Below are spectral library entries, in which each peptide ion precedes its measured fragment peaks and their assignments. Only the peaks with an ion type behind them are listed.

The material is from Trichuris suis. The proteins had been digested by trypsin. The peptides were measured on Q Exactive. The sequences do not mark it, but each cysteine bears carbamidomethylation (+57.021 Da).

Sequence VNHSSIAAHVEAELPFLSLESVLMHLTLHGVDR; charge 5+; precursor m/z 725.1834
<peaks>
316.1505 12 (ESV internal)
446.2366 15 (y4)
459.2315 8 (b9^2)
524.2879 16 (y9^2)
573.2894 14 (b11^2)
583.2915 20 (y5)
589.8051 9 (y10^2)
608.8085 20 (b12^2)
646.3486 17 (y11^2)
664.8182 12 (b13-NH3^2)
673.3283 100 (b13^2)
696.3787 20 (y6)
721.3615 15 (b14-NH3^2)
729.8719 77 (b14^2)
739.4035 27 (y13^2)
778.3954 19 (b15^2)
779.4130 9 (y7-H2O)
780.4026 9 (b8)
794.9120 14 (y14-H2O^2)
797.4258 35 (y7)
803.9226 34 (y14^2)
851.9319 10 (b16^2)
860.4556 14 (y15^2)
893.4673 12 (y8-NH3)
903.9834 34 (y16^2)
910.5193 26 (y8)
960.5125 11 (y17^2)
1047.5690 37 (y9)
1145.5562 9 (b11)
1178.6077 23 (y10)
1291.6824 12 (y11)
1345.6356 11 (b13)
1458.7288 20 (b14)
</peaks>
Certainty: near certain, 99%

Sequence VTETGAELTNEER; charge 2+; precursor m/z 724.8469
<peaks>
102.0554 14 (immonium E)
159.0763 5 (TG internal)
173.1285 41 (a2)
175.1193 24 (y1)
183.1129 61 (b2-H2O)
201.0885 6 (AE internal)
201.1236 35 (b2)
203.1029 13 (TE-CO internal)
212.1037 5 (TGA-H2O internal)
213.0856 16 (TE-H2O internal)
230.1137 7 (TGA internal)
231.0979 22 (TE internal)
304.1618 21 (y2)
312.1555 27 (b3-H2O)
314.1345 4 (TET-H2O internal)
332.1457 11 (TET internal)
433.2025 8 (y3)
547.2462 25 (y4)
631.2726 4 (y5-NH3)
648.2935 62 (y5)
666.3096 7 (y12-H2O^2)
761.3775 68 (y6)
872.4143 9 (y7-H2O)
890.4203 60 (y7)
961.4581 29 (y8)
1018.4808 100 (y9)
1119.5284 80 (y10)
1230.5594 14 (y11-H2O)
1248.5668 42 (y11)
1349.6167 7 (y12)
</peaks>
Certainty: near certain, 99%

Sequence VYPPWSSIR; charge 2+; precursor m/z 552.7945
<peaks>
86.0970 27 (immonium L/I)
136.0759 49 (immonium Y)
158.0927 2 (y1-NH3)
159.0920 5 (immonium W)
167.1185 3 (PP-CO internal)
175.1192 10 (y1)
195.1127 4 (PP internal)
201.1233 2 (SI internal)
235.1442 37 (a2)
256.1451 6 (PW-CO internal)
263.1390 10 (b2)
284.1396 8 (PW internal)
288.2045 2 (y2)
316.1642 5 (y5-NH3^2)
324.6764 2 (y5^2)
364.1979 3 (y6-H2O^2)
371.1700 1 (PWS internal)
373.2032 66 (y6^2)
375.2386 2 (y3)
381.1925 2 (PPW internal)
421.7297 100 (y7^2)
462.2674 23 (y4)
555.2549 2 (PPWSS internal)
630.3344 1 (y5-H2O)
648.3463 29 (y5)
668.3440 2 (PPWSSI internal)
727.3871 1 (y6-H2O)
728.3768 3 (y6-NH3)
745.3991 74 (y6)
824.4365 4 (y7-H2O)
825.4273 4 (y7-NH3)
842.4517 52 (y7)
</peaks>
Certainty: near certain, 99%

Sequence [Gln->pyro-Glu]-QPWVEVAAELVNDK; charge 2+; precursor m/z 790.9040
<peaks>
129.1027 68 (y1-H2O)
130.0863 25 (y1-NH3)
147.1130 45 (y1)
159.0919 83 (immonium W)
262.1397 11 (y2)
359.1549 17 (y3-NH3)
376.1813 38 (y3)
395.1707 100 (b3)
415.1987 31 (WVE internal)
466.2447 38 (a4)
475.2510 27 (y4)
494.2399 47 (b4)
588.3320 24 (y5)
623.2827 29 (b5)
717.3851 15 (y6)
722.3560 21 (b6)
788.4076 35 (y7)
859.4542 58 (y8)
958.5165 38 (y9)
1087.5597 45 (y10)
1355.6720 20 (y12-NH3)
</peaks>
Certainty: near certain, 99%